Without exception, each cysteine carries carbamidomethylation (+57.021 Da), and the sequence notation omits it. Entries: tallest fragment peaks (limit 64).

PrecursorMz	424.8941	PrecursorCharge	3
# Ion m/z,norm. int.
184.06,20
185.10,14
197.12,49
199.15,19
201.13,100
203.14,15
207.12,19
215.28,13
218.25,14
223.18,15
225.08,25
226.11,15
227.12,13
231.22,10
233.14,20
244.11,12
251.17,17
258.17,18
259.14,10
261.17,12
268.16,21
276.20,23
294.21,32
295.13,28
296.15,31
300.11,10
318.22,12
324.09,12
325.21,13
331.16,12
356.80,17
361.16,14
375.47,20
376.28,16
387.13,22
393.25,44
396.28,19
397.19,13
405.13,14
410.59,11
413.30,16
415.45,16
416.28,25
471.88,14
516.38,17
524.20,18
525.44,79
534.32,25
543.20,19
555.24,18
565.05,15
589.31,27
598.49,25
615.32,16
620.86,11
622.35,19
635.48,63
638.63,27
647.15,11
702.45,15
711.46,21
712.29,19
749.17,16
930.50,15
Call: KPVAELTEEEK, confident
Modified residues: none
Elemental formula: C55H93N13O21
Calculated mass: 1271.6609 Da
Error: -0.3 ppm
Share of listed intensity explained: 18%
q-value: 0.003
From protein: Small ribosomal subunit protein uS7m (Mrps7, Q80X85)
Residues: 53-63
Organism: Mus musculus
Measured neutral mass: 1271.660 Da
Stretches of unproven order: K1-V3, E10-K11
Fragment ions: 276.20 y2; 318.22 y5^2+; 325.21 b3; 396.28 b4; 405.13 y3; 525.44 b5; 534.32 y4; 635.48 y5

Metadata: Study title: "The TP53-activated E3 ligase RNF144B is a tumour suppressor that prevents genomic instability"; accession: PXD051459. Derived from Mus musculus. The sample: material: oncogene-expressing (E1A, HRas G12V) mouse embryonic fibroblasts; genotype: Rnf144b knockdown (shRNA); medium: DMEM with 10% FBS. The peptides result from digestion with trypsin. MS2 spectra: HCD, acquired on Orbitrap Eclipse. Fragment tolerance: 0.5 m/z.